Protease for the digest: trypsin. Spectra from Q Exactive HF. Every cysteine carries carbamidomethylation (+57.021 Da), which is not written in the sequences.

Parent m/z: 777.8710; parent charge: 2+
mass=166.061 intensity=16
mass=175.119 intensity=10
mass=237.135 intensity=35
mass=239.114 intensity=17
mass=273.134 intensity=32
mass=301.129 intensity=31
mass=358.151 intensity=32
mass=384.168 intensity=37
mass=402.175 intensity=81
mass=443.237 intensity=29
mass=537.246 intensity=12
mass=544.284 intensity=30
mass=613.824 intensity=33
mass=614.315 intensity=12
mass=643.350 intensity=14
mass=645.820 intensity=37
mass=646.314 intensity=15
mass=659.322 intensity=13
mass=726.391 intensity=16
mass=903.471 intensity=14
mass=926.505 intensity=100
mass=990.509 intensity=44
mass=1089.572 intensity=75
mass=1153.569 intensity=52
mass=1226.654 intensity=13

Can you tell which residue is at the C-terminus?
Arginine (R)

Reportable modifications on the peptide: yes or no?
Yes, it is modified: oxidation on M7.

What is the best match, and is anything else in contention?
YTHYSLM(ox)VTGPNR
Confidence: secure, 99%

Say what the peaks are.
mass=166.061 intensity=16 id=none
mass=175.119 intensity=10 id=y1+
mass=237.135 intensity=35 id=none
mass=239.114 intensity=17 id=TH internal
mass=273.134 intensity=32 id=HY-CO internal
mass=301.129 intensity=31 id=HY internal
mass=358.151 intensity=32 id=none
mass=384.168 intensity=37 id=b3-H2O+
mass=402.175 intensity=81 id=b3+
mass=443.237 intensity=29 id=y4+
mass=537.246 intensity=12 id=none
mass=544.284 intensity=30 id=y5+
mass=613.824 intensity=33 id=none
mass=614.315 intensity=12 id=none
mass=643.350 intensity=14 id=y6+
mass=645.820 intensity=37 id=y11++
mass=646.314 intensity=15 id=none
mass=659.322 intensity=13 id=none
mass=726.391 intensity=16 id=y7-CH4SO+
mass=903.471 intensity=14 id=y8+
mass=926.505 intensity=100 id=y9-CH4SO+
mass=990.509 intensity=44 id=y9+
mass=1089.572 intensity=75 id=y10-CH4SO+
mass=1153.569 intensity=52 id=y10+
mass=1226.654 intensity=13 id=none

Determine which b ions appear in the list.
b3.

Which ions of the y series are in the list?
y1, y4, y5, y6, y8, y9, y10 and y11.